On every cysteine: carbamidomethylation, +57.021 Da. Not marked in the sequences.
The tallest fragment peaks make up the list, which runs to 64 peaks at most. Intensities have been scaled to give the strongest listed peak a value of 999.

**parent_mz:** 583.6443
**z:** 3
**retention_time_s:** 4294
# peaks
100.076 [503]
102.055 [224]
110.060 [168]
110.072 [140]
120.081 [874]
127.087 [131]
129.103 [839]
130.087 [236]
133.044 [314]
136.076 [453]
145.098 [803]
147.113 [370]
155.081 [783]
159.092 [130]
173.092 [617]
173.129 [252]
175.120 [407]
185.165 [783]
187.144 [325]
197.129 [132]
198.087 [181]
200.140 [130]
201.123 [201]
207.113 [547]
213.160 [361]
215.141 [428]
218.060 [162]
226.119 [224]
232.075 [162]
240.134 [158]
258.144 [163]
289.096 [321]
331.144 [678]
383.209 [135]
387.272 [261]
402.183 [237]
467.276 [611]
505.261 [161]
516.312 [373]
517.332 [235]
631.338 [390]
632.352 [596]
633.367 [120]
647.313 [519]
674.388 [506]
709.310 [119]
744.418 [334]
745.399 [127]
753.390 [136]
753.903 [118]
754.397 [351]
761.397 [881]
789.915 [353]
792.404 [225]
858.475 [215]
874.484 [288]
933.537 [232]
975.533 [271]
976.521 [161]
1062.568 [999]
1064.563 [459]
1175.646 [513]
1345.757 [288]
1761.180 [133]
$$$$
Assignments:
147.11	y1 +K
517.33	y4 +IKE
632.35	y5 +D
761.40	y6 +E
874.48	y7 +L
975.53	y8 +T
1062.57	y9 +S
1175.65	y10 +L
1345.76	y12 +GL
753.39	y13++ +C
173.09	b2 +AT
129.10	y1-H2O
130.09	y1-NH3
258.14	y2-H2O
155.08	b2-H2O
226.12	b3-H2O
145.10	a2
289.10	ACG internal
331.14	CGL internal
102.06	E immonium
133.04	C(cam) immonium
Peptide call: ATACGLLSTLEDIKEK
Certainty: very high, 99%
PTMs: only the fixed ones; Elemental formula: C74H129N19O27S; Theoretical neutral mass: 1747.9026 Da; Precursor error: +4.8 ppm; Share of listed intensity explained: 43%; Neutral mass: 1747.911 Da; Order not shown by the fragments: A1-T2, G5-L6, I13-E15

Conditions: Taxonomy: Drosophila melanogaster. Proteins were proteolysed with trypsin. MS/MS acquired on Q Exactive.